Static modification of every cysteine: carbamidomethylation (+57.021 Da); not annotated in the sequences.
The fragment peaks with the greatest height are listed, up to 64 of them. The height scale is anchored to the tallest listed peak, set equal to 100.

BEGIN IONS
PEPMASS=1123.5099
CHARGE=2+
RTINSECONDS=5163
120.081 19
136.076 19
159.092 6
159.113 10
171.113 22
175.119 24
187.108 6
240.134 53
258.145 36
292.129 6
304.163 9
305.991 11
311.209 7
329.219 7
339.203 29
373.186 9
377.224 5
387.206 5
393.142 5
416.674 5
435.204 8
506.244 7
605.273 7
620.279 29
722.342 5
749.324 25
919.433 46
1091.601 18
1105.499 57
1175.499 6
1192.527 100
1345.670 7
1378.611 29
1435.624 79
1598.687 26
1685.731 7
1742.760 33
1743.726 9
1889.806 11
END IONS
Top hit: VASVFGSYGWSGEGIENAMER (almost certain, 99%)
Mods: none; Matched intensity: 88%; Bonds covered: 17 of 20; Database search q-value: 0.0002; Order taken from the database: V1-A2, G12-E13, G14-I15
Peak annotations: 120.081 (immonium F); 136.076 (immonium Y); 159.092 (immonium W); 159.113 (internal SV-CO); 171.113 (b2+); 175.119 (y1+); 187.108 (internal SV); 240.134 (b3-H2O+); 258.145 (b3+); 292.129 (internal FGS); 304.163 (y2+); 339.203 (b4-H2O+); 435.204 (y3+); 506.244 (y4+); 620.279 (y5+); 749.324 (y6+); 919.433 (y8+); 1105.499 (y10+); 1175.499 (y11-NH3+); 1192.527 (y11+); 1378.611 (y12+); 1435.624 (y13+); 1598.687 (y14+); 1685.731 (y15+); 1742.760 (y16+); 1889.806 (y17+)

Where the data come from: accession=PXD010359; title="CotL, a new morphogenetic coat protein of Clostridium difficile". The sample was taken from Clostridioides difficile 630. Conditions of this sample: strain: 630; material: spores; extract: total spore proteins, urea 8 M. The proteins were cleaved with trypsin. The spectra come from Q Exactive HF, and fragmentation was by HCD.